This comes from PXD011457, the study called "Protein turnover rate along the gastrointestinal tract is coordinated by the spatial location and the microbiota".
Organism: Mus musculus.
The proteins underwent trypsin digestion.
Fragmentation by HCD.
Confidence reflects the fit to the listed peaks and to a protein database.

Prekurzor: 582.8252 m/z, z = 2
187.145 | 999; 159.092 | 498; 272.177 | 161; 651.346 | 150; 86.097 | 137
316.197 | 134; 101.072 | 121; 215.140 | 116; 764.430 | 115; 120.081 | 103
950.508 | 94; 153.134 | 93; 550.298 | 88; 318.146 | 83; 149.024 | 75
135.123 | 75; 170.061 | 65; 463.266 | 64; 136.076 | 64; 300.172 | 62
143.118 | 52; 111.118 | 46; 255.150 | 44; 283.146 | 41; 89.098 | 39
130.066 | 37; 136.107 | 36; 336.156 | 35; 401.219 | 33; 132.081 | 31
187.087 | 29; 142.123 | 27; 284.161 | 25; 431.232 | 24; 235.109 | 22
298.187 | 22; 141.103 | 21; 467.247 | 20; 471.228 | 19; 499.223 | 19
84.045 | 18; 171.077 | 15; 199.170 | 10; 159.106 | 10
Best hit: TLWITSFYK(+6) 0.99
Modified residues: a heavy SILAC label on K9; Molecular formula: C52[13C]6H83N11O14; Monoisotopic mass: 1163.6322 Da; Mass error: +3.1 ppm; Backbone bonds with an ion: 7 of 8; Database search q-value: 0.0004; Stretches of unproven order: T1-L2
Fragment assignments: 187.145 = a2, 159.092 = immonium W, 272.177 = int. LW-CO, 651.346 = y5, 86.097 = immonium L/I, 316.197 = y2, 215.140 = b2, 764.430 = y6, 120.081 = immonium F, 950.508 = y7, 153.134 = y1, 550.298 = y4, 318.146 = int. TSF-H2O, 135.123 = y1-H2O, 463.266 = y3, 136.076 = immonium Y, 300.172 = int. LW, 136.107 = y1-NH3, 336.156 = int. TSF, 401.219 = b3, 235.109 = int. SF, 298.187 = y2-H2O, 467.247 = y7-NH3++, 499.223 = int. TSFY